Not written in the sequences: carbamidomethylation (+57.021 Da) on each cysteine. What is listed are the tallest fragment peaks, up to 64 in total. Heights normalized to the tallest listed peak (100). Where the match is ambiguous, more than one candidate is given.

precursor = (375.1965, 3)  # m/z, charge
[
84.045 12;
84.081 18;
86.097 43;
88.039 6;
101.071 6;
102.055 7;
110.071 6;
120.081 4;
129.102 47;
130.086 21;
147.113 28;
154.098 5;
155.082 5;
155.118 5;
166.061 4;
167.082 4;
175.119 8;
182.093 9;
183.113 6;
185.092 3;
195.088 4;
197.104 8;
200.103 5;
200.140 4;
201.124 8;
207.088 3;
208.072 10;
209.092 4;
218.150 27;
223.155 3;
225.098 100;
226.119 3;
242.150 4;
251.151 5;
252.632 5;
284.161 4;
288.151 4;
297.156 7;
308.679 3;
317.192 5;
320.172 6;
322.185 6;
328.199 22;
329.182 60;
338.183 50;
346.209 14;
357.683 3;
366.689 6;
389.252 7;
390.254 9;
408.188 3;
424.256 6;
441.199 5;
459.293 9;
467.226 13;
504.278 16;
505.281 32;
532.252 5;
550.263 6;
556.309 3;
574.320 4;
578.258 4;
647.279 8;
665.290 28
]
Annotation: 84.045 imm. E-H2O, 84.081 imm. K-NH3, 86.097 imm. L/I, 102.055 imm. E, 175.119 y(1), 183.113 b(2)-NH3, 200.140 b(2), 329.182 b(3), 550.263 y(4)-H2O, 556.309 b(5)
Ranking:
- KAENILLS[+79.9663]R (95%)
Modifications: phosphorylation on S8 | Elemental formula: C45H83N14O17P | Error: -10.8 ppm | Backbone bonds with an ion: 4 of 8 | Measured neutral mass: 1122.568 Da

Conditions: Organism(s): Borreliella burgdorferi. Recorded for this sample: run type: fraction series; strain: B31-5A4; extract: total proteome, high pH reversed-phase fractionation; fraction: fraction 7.